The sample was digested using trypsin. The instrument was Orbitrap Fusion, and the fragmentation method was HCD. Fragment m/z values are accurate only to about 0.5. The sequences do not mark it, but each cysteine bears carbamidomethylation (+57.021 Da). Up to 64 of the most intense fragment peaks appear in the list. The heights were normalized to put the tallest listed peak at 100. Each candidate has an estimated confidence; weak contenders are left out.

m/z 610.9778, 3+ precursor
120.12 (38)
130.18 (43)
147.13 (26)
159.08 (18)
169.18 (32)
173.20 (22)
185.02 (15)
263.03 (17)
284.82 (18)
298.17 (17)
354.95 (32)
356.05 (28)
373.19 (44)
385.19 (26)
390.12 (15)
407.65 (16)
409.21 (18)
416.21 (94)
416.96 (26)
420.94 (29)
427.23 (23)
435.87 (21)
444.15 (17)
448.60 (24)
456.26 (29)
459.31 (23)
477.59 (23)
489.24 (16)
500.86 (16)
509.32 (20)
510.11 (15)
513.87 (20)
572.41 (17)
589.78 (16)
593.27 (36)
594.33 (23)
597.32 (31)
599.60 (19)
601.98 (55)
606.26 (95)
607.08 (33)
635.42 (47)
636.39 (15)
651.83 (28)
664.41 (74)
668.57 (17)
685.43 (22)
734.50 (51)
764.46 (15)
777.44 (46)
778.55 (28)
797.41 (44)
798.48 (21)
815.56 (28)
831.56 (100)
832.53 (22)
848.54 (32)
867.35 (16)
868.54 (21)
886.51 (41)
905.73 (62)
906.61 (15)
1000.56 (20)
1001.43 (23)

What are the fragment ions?
- imm F, 120.12
- y1, 147.13
- imm W, 159.08
- y3, 373.19
- b4-18, 409.21
- b4, 427.23
- b8^2, 444.15
- b9^2, 500.86
- y5, 635.42
- y5 13C, 636.39
- y6, 734.50
- b7-18, 797.41
- b7-18 13C, 798.48
- b7, 815.56
- y7, 831.56
- y7 13C, 832.53
- b8, 886.51
- b9, 1000.56

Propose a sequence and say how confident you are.
FAHADWSANPVFDLIK (confidence 0.99)

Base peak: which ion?
m/z 831.56 represents y7, namely the last 7 residues (PVFDLIK), charge 1+.

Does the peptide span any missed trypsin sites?
Missed sites: 0.

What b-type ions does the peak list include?
b4, b7, b8 and b9.